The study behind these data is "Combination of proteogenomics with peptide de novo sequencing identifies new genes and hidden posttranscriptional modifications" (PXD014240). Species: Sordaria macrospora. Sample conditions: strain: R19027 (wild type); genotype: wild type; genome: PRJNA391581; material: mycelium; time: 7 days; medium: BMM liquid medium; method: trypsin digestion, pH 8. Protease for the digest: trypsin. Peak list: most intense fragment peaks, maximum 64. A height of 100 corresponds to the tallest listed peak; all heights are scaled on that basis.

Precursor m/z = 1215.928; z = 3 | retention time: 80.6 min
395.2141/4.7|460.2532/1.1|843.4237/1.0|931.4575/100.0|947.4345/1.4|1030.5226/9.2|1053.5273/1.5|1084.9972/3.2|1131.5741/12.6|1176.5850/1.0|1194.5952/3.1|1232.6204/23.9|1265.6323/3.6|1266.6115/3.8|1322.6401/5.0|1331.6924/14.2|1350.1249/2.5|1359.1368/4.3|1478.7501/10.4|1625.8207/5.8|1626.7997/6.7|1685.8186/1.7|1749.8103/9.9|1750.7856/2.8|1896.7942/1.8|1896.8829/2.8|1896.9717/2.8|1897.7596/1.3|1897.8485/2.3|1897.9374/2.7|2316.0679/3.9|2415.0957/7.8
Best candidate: HTRPGLLSM(+15.99)ANAGPNTNGSQFFVTTVPTSWLDGR
Probability: 90%
Lower-ranked matches: n/a
Modifications: oxidation on M9
Calculated monoisotopic mass: 3644.7794 Da
Share of listed intensity explained: 76%
Bonds covered: 13 of 33
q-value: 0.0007
Species: Sordaria macrospora
Fragment annotation:
395.2141,b3
460.2532,y4
931.4575,y8
1030.5226,y9
1131.5741,y10
1176.5850,b11-H2O
1194.5952,b11
1232.6204,y11
1265.6323,b12
1322.6401,b13
1331.6924,y12
1478.7501,y13
1625.8207,y14
1897.9374,y17